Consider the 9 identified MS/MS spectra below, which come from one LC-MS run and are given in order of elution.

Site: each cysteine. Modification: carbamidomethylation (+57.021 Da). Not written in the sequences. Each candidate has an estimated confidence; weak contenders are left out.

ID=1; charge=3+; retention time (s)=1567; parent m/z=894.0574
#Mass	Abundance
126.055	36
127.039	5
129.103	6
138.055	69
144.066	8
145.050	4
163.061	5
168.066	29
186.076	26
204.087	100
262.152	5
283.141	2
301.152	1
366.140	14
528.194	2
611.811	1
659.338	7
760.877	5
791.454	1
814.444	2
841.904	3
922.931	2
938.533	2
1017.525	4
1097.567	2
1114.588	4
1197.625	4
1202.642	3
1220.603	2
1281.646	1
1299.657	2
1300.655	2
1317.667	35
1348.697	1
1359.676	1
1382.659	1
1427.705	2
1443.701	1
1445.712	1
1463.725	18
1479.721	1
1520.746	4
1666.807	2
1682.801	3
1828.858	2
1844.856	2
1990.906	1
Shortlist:
1. DGKPLLN(+1565.56)DSR (good)
Chemical formula: C106H178N18O61
Theoretical neutral mass: 2679.1380 Da
Share of listed intensity explained: 79%
Bond coverage: 2 of 9
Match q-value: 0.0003
Neutral mass: 2679.150 Da
Identified fragments:
138.055 → ox HexNAc fragment
144.066 → ox HexNAc fragment
168.066 → ox HexNAc-2H2O
186.076 → ox HexNAc-H2O
204.087 → ox HexNAc
262.152 → y2
283.141 → b3-H2O
301.152 → b3
366.140 → ox HexHexNAc
528.194 → ox Hex2HexNAc
659.338 → Y1(2+)
760.877 → Y2(2+)
814.444 → y7
841.904 → Y3(2+)
922.931 → Y4(2+)
1114.588 → Y0
1317.667 → Y1
1463.725 → Y1+Fuc
1520.746 → Y2
1666.807 → Y2+Fuc
1682.801 → Y3
1844.856 → Y4

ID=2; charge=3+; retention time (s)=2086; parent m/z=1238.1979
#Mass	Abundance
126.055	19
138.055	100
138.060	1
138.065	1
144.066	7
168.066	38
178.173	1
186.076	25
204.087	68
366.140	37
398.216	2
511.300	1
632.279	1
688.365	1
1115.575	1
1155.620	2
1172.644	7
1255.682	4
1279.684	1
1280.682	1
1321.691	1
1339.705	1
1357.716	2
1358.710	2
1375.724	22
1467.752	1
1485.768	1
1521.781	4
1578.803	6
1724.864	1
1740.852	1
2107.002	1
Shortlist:
1. LVN(+2539.93)STFLHNK (good)
Chemical formula: C151H246N22O84
Theoretical neutral mass: 3711.5654 Da
Share of listed intensity explained: 88%
Bond coverage: 2 of 9
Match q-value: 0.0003
Neutral mass: 3711.572 Da
Identified fragments:
138.055 → ox HexNAc fragment
144.066 → ox HexNAc fragment
168.066 → ox HexNAc-2H2O
186.076 → ox HexNAc-H2O
204.087 → ox HexNAc
366.140 → ox HexHexNAc
398.216 → y3
511.300 → y4
688.365 → Y1(2+)
1172.644 → Y0
1375.724 → Y1
1521.781 → Y1+Fuc
1578.803 → Y2
1724.864 → Y2+Fuc
1740.852 → Y3

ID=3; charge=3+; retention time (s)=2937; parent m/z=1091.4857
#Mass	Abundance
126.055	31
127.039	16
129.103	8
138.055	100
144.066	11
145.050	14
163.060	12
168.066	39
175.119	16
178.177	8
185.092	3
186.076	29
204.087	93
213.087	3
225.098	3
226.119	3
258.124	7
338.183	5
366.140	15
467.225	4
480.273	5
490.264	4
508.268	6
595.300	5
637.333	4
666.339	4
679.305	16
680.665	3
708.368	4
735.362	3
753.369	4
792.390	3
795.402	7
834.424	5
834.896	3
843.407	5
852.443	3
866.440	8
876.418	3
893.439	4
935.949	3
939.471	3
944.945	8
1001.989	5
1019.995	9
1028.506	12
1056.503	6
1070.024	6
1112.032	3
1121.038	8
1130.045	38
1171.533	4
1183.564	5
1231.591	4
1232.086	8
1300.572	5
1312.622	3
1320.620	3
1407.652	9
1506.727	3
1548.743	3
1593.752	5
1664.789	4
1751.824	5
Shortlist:
1. WALHSASVSHN(+1216.42)ASAFTVDR (good)
Chemical formula: C136H210N30O63
Theoretical neutral mass: 3271.4151 Da
Share of listed intensity explained: 67%
Bond coverage: 14 of 18
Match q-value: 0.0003
Neutral mass: 3271.435 Da
Identified fragments:
138.055 → ox HexNAc fragment
144.066 → ox HexNAc fragment
168.066 → ox HexNAc-2H2O
175.119 → y1
186.076 → ox HexNAc-H2O
204.087 → ox HexNAc
225.098 → internal HS
258.124 → b2
338.183 → internal LHS
366.140 → ox HexHexNAc
480.273 → a4
490.264 → y4
508.268 → b4
595.300 → b5
637.333 → y5
666.339 → b6
708.368 → y6
735.362 → b7-H2O
753.369 → b7
795.402 → y7
834.424 → b8-H2O
834.896 → y16-NH3(2+)
843.407 → y16(2+)
852.443 → b8
866.440 → y8
939.471 → b9
1028.506 → Y0(2+)
1130.045 → Y1(2+)
1231.591 → Y2(2+)
1232.086 → Y2(2+) M+1
1312.622 → Y3(2+)
1548.743 → y15

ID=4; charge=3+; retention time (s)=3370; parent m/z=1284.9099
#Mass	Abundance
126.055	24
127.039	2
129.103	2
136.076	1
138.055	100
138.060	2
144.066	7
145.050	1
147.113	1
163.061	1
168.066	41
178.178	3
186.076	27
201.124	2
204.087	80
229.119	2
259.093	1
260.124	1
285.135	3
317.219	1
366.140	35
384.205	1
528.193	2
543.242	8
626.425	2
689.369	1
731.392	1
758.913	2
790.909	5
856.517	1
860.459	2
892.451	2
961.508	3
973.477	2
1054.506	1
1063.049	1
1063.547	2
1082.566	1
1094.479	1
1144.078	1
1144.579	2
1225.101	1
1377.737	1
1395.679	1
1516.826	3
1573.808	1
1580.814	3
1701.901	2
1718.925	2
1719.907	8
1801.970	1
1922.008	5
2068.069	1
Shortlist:
1. DLIPPHVN(+2133.77)FSHLTTK (good)
Chemical formula: C161H258N26O81
Theoretical neutral mass: 3851.6869 Da
Share of listed intensity explained: 78%
Bond coverage: 3 of 14
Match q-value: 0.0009
Neutral mass: 3851.708 Da
Identified fragments:
129.103 → y1-H2O
138.055 → ox HexNAc fragment
144.066 → ox HexNAc fragment
147.113 → y1
168.066 → ox HexNAc-2H2O
186.076 → ox HexNAc-H2O
201.124 → a2
204.087 → ox HexNAc
229.119 → b2
366.140 → ox HexHexNAc
528.193 → ox Hex2HexNAc
689.369 → y12(2+)
961.508 → Y1(2+)
1063.049 → Y2(2+)
1063.547 → Y2(2+) M+1
1144.078 → Y3(2+)
1144.579 → Y3(2+) M+1
1225.101 → Y4(2+)
1377.737 → y12
1718.925 → Y0
1922.008 → Y1
2068.069 → Y1+Fuc

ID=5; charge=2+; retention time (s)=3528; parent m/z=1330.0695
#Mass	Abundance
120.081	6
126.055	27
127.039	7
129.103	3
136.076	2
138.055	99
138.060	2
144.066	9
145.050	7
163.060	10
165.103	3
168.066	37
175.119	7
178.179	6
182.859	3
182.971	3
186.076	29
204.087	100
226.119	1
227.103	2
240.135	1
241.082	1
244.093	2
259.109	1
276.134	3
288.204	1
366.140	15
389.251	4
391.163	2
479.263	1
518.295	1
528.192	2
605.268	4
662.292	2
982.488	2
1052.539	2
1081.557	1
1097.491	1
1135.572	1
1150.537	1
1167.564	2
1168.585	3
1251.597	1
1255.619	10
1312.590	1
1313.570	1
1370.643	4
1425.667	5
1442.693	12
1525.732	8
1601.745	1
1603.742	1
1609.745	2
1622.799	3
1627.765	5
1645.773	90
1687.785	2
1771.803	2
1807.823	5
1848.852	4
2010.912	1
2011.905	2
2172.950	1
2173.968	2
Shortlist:
1. FQDSSVFN(+1216.42)ETLR (good)
Chemical formula: C109H171N19O57
Theoretical neutral mass: 2658.1066 Da
Share of listed intensity explained: 75%
Bond coverage: 6 of 11
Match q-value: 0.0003
Neutral mass: 2658.124 Da
Identified fragments:
120.081 → imm(F)
138.055 → ox HexNAc fragment
144.066 → ox HexNAc fragment
168.066 → ox HexNAc-2H2O
175.119 → y1
186.076 → ox HexNAc-H2O
204.087 → ox HexNAc
244.093 → internal QD
259.109 → b2-NH3
276.134 → b2
288.204 → y2
366.140 → ox HexHexNAc
389.251 → y3
391.163 → b3
518.295 → y4
528.192 → ox Hex2HexNAc
1052.539 → y9
1150.537 → y10-NH3
1167.564 → y10
1442.693 → Y0
1645.773 → Y1
1848.852 → Y2
2010.912 → Y3
2011.905 → Y3 M+1
2172.950 → Y4
2173.968 → Y4 M+1

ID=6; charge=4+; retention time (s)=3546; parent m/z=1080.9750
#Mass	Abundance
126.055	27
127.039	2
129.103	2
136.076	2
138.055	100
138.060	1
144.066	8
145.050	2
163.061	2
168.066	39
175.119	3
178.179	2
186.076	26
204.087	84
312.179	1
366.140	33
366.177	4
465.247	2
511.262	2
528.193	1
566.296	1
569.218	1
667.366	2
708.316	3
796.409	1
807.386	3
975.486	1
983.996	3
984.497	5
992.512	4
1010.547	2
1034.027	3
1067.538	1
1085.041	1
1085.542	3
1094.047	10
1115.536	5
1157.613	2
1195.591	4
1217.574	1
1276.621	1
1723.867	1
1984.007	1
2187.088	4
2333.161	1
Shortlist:
1. VEHVTFN(+2336.85)FTLENQIHR (good)
Chemical formula: C179H282N32O90
Theoretical neutral mass: 4319.8473 Da
Share of listed intensity explained: 81%
Bond coverage: 9 of 15
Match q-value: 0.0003
Neutral mass: 4319.871 Da
Identified fragments:
138.055 → ox HexNAc fragment
144.066 → ox HexNAc fragment
168.066 → ox HexNAc-2H2O
175.119 → y1
186.076 → ox HexNAc-H2O
204.087 → ox HexNAc
312.179 → y2
366.140 → ox HexHexNAc
366.177 → b3
465.247 → b4
528.193 → ox Hex2HexNAc
566.296 → b5
667.366 → y5
796.409 → y6
1010.547 → y8
1094.047 → Y1(2+)
1157.613 → y9
1195.591 → Y2(2+)
1276.621 → Y3(2+)
1984.007 → Y0
2187.088 → Y1
2333.161 → Y1+Fuc

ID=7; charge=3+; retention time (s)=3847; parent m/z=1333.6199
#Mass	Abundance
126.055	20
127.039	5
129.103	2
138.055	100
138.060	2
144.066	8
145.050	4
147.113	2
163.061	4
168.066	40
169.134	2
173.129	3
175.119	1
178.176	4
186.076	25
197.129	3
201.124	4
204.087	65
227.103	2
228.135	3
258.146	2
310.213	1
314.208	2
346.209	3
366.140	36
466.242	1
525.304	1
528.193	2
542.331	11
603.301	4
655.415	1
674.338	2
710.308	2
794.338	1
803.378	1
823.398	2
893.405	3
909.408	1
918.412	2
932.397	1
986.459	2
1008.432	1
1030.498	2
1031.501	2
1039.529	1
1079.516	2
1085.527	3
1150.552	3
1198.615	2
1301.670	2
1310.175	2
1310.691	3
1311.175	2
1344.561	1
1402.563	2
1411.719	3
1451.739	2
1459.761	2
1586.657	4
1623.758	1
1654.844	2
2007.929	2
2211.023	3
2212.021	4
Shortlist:
1. GSALHEDIYVLHDN(+1378.48)GTLEIPVAQK picked at isotope +1 (good)
Chemical formula: C168H269N33O78
Theoretical neutral mass: 3996.8097 Da
Share of listed intensity explained: 75%
Bond coverage: 10 of 23
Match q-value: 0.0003
Neutral mass: 3997.838 Da (M+1 peak)
Identified fragments:
129.103 → y1-H2O
138.055 → ox HexNAc fragment
144.066 → ox HexNAc fragment
147.113 → y1
168.066 → ox HexNAc-2H2O
169.134 → internal PV-CO
186.076 → ox HexNAc-H2O
197.129 → internal PV
204.087 → ox HexNAc
258.146 → y2-NH3
310.213 → internal IPV
346.209 → y3
366.140 → ox HexHexNAc
466.242 → b5
525.304 → y5-NH3
528.193 → ox Hex2HexNAc
542.331 → y5
655.415 → y6
710.308 → b7
823.398 → b8
986.459 → b9
1085.527 → b10
1198.615 → b11
1310.175 → Y0(2+)
1411.719 → Y1(2+)

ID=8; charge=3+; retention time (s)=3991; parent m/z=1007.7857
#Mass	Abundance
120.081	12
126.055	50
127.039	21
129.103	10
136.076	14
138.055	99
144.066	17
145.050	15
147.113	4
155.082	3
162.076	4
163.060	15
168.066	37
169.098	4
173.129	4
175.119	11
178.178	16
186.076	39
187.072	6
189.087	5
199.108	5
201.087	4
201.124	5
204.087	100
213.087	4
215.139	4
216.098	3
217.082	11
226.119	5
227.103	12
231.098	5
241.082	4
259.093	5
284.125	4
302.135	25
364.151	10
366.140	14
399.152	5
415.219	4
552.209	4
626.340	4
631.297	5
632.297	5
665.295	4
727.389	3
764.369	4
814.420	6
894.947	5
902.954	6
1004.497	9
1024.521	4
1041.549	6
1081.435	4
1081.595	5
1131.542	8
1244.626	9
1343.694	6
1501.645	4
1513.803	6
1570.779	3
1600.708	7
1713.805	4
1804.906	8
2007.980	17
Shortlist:
1. SEFMGLVLN(+1216.42)STSNHLR (good)
Chemical formula: C123H201N25O60S
Theoretical neutral mass: 3020.3166 Da
Share of listed intensity explained: 57%
Bond coverage: 9 of 15
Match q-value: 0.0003
Neutral mass: 3020.335 Da
Identified fragments:
120.081 → imm(F)
138.055 → ox HexNAc fragment
144.066 → ox HexNAc fragment
168.066 → ox HexNAc-2H2O
175.119 → y1
186.076 → ox HexNAc-H2O
189.087 → a2
204.087 → ox HexNAc
217.082 → b2
364.151 → b3
366.140 → ox HexHexNAc
552.209 → b5
626.340 → y5
665.295 → b6
727.389 → y6
764.369 → b7
814.420 → y7
902.954 → Y0(2+)
1004.497 → Y1(2+)
1024.521 → y9-NH3
1041.549 → y9
1804.906 → Y0
2007.980 → Y1

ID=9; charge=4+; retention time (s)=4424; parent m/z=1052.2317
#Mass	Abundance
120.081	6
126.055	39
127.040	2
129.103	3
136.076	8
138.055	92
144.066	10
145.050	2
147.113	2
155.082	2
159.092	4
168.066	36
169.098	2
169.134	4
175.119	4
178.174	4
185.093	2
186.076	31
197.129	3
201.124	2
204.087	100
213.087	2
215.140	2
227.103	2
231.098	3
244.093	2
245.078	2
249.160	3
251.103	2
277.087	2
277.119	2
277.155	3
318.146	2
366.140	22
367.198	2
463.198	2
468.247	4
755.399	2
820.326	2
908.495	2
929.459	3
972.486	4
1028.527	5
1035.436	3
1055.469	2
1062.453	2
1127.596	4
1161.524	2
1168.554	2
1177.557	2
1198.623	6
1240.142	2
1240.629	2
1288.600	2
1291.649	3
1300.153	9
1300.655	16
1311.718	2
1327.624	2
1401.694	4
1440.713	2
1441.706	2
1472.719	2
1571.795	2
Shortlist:
1. YIITWDHVVALSNESTVTGYK with an N-glycan of about 1810 Da, composition not settled (good)
Neutral mass: 4204.898 Da
Identified fragments:
129.103 → y1-H2O
136.076 → imm(Y)
138.055 → ox HexNAc fragment
144.066 → ox HexNAc fragment
147.113 → y1
159.092 → imm(W)
168.066 → ox HexNAc-2H2O
186.076 → ox HexNAc-H2O
197.129 → internal IT-H2O
201.124 → internal LS
204.087 → ox HexNAc
215.140 → internal IT
244.093 → internal NE
249.160 → a2
277.155 → b2
366.140 → ox HexHexNAc
367.198 → y3
468.247 → y4
755.399 → y7
929.459 → b7
1028.527 → b8
1127.596 → b9
1198.623 → b10
1300.153 → Y1(2+)
1300.655 → Y1(2+) M+1
1311.718 → b11
1401.694 → Y2(2+)

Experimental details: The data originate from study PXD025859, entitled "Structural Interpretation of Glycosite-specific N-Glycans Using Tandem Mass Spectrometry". The sample: organism: Mus musculus; material: brain; treatment: sialidase. Digestion enzyme: trypsin. Fragmentation was carried out by HCD, with Orbitrap Fusion Lumos as the instrument.